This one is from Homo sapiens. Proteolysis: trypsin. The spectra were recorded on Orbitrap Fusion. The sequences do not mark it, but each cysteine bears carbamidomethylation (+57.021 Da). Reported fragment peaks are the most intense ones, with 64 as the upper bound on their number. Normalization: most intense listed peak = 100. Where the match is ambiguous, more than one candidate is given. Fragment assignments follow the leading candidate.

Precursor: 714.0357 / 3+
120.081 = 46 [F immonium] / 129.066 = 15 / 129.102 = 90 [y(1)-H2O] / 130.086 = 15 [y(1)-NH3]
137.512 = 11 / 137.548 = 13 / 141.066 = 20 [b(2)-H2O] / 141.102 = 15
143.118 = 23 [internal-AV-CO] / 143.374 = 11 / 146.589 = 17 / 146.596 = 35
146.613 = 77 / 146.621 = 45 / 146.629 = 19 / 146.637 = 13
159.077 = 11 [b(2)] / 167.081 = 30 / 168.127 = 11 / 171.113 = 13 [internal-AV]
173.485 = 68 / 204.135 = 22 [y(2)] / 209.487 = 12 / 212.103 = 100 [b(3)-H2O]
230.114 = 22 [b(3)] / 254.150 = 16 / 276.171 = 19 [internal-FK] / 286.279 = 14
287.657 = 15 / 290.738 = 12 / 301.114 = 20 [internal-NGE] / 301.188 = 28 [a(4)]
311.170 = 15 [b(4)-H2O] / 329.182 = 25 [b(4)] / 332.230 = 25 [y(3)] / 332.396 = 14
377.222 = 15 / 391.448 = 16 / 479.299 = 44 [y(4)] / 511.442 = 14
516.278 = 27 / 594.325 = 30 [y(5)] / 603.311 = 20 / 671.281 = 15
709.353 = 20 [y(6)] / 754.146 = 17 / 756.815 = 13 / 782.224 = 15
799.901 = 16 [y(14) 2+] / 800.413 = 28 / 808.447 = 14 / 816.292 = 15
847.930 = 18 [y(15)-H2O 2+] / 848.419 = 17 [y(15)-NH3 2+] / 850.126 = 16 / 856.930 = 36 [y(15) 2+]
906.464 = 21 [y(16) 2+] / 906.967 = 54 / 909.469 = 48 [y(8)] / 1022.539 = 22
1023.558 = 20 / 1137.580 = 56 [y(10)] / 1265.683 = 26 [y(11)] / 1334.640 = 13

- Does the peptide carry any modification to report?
  The answer is no.

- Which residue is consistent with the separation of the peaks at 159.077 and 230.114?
  The gap is 71.037, which matches alanine (A), residue mass 71.037.

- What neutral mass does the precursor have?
  The neutral mass is 2139.085 Da, from (m/z − 1.00728) × 3.

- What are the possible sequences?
  GTAVVNGEFKDLSLDDFKGK
Reliability: 0.99